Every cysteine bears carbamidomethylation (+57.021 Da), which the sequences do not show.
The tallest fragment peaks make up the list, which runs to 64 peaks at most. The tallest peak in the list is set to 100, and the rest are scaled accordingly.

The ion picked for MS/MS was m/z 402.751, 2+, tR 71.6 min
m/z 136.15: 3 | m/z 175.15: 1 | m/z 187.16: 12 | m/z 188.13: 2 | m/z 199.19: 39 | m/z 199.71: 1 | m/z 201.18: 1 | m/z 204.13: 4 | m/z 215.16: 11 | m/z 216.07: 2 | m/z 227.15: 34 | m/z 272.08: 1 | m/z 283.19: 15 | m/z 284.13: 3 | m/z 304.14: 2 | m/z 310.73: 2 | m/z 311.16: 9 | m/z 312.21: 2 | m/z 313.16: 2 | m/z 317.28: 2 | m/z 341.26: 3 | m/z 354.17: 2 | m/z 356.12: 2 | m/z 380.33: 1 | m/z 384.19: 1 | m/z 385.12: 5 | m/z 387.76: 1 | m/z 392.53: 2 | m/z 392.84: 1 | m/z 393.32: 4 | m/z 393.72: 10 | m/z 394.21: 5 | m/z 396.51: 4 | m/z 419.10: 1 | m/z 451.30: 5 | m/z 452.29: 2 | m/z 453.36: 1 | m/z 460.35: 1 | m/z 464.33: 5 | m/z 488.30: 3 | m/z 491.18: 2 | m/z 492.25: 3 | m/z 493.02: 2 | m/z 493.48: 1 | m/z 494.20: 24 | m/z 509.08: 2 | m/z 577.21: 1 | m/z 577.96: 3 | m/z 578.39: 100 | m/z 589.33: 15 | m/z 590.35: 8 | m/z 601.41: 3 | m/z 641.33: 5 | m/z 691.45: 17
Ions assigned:
m/z 204.13: y2
m/z 317.28: y3
m/z 464.33: y4
m/z 578.39: y5
m/z 691.45: y6
m/z 227.15: b2
m/z 341.26: b3
m/z 488.30: b4
m/z 601.41: b5
m/z 187.16: y2-NH3
m/z 641.33: b6-NH3
m/z 199.19: a2
m/z 393.72: precursor-H2O²⁺
Peptide matches:
1. ILNFIGK 99%
PTMs: none
Monoisotopic mass: 803.4905 Da
Bonds covered: 5 of 6
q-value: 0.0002
Observed mass: 803.487 Da

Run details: Species: Prymnesium parvum. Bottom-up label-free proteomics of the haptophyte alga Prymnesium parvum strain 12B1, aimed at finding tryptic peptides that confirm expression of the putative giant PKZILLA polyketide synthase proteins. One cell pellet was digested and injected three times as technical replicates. Experimental condition: strain: 12B1; material: lyophilized cell pellet; extract: tryptic peptides (urea/SDS lysate). Proteins were subjected to digestion with trypsin. Spectra from Orbitrap Fusion, fragmentation method CID. MS2 resolution: low (0.5 m/z tolerance).